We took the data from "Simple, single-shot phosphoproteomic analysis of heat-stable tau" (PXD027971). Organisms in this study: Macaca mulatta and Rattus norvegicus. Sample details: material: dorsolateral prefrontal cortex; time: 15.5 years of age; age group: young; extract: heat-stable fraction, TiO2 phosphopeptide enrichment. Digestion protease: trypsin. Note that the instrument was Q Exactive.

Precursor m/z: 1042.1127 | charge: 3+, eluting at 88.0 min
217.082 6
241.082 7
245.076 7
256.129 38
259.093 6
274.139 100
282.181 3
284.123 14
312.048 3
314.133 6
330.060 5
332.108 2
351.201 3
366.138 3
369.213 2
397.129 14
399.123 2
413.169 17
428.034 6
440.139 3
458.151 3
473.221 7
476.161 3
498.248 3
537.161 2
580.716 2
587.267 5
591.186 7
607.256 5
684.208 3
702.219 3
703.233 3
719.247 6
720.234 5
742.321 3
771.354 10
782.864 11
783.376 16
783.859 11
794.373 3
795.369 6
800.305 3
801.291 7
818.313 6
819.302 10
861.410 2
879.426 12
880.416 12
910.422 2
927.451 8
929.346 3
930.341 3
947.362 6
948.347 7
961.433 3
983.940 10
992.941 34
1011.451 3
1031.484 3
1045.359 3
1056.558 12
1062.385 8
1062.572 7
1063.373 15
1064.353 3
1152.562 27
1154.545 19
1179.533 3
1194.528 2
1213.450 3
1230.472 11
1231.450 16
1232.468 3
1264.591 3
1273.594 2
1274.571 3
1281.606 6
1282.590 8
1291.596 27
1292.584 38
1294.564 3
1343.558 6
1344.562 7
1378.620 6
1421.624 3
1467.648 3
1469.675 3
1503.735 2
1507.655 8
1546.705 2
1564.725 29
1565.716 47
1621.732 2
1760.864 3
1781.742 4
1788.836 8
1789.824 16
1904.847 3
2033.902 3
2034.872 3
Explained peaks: 274.139 (y3+ +PGT) | 587.267 (y6+ +PSE) | 771.354 (y8+ +PS) | 927.451 (y9+ +R) | 1152.562 (y11+ +PQ) | 1281.606 (y12+ +E) | 1564.725 (y15+ +PGE) | 782.864 (y15++) | 1031.484 (y20++) | 476.161 (b5+) | 591.186 (b6+ +D) | 719.247 (b7+ +Q) | 818.313 (b8+ +V) | 947.362 (b9+ +E) | 1062.385 (b10+ +D) | 1230.472 (b12+ +PA) | 1343.558 (b13+ +L) | 256.129 (y3-H2O+) | 910.422 (y9-NH3+) | 1546.705 (y15-H2O+) | 458.151 (b5-H2O+) | 702.219 (b7-NH3+) | 800.305 (b8-H2O+) | 801.291 (b8-NH3+) | 929.346 (b9-H2O+) | 1045.359 (b10-NH3+) | 1213.450 (b12-NH3+) | 282.181 (int(PAL)) | 284.123 (int(DPA)) | 314.133 (int(SEP)) | 332.108 (int(SED)) | 369.213 (int(PALS)) | 413.169 (int(EDPA)) | 930.341 (b9-H2O+ isotope) | 1344.562 (b13+ isotope) | 1565.716 (y15+ isotope)
Matches: {"DGSSEDQVEDPALSEPGEEPQRPSPSEPGT with an M+1 precursor": "85%"}
Elemental formula: C127H195N35O57
Monoisotopic mass: 3122.3436 Da
Intensity explained: 48%
Neutral mass: 3123.316 Da (M+1 peak)